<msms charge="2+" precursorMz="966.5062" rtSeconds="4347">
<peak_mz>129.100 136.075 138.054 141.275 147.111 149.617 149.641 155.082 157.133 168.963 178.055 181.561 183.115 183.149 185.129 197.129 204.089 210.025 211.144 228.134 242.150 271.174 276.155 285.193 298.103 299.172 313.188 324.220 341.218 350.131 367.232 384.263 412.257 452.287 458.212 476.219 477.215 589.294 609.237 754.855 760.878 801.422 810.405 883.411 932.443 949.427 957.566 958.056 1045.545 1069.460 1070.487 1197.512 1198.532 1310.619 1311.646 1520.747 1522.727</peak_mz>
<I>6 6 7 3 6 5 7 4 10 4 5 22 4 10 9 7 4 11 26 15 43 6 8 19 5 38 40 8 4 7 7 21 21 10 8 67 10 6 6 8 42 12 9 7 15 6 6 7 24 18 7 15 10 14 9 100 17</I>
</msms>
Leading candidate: AIGAVPLIQGEYMIPCEK (confident)
Mods: none
Molecular formula: C87H142N20O25S2
Monoisotopic mass: 1930.9896 Da
Backbone bonds with an ion: 12 of 17
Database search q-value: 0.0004
Protein's organism: Homo sapiens
Observed mass: 1930.998 Da
Order not fixed by the main ion series: A1-I2, P6-L7, G10-E11, Y12-M13, P15-C16
Peak identities:
m/z 129.100: y1-H2O
m/z 136.075: immonium Y
m/z 147.111: y1
m/z 157.133: a2
m/z 183.149: int(PL-CO)
m/z 185.129: b2
m/z 197.129: int(VP)
m/z 211.144: int(PL)
m/z 228.134: int(GAV)
m/z 242.150: b3
m/z 276.155: y2
m/z 285.193: a4
m/z 299.172: int(IQG)
m/z 313.188: b4
m/z 341.218: int(IGAV)
m/z 384.263: a5
m/z 412.257: b5
m/z 452.287: int(PLIQ)
m/z 458.212: y4-H2O
m/z 476.219: y4
m/z 589.294: y5
m/z 760.878: y13++
m/z 801.422: y14-H2O++
m/z 810.405: y14++
m/z 883.411: y7
m/z 1069.460: y9
m/z 1197.512: y10
m/z 1310.619: y11
m/z 1520.747: y13

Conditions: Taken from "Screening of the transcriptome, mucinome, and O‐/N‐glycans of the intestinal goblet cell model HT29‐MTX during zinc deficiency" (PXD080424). The sample was obtained from Homo sapiens. Digestion protease: trypsin. Note that the data were acquired on Orbitrap Eclipse with HCD fragmentation.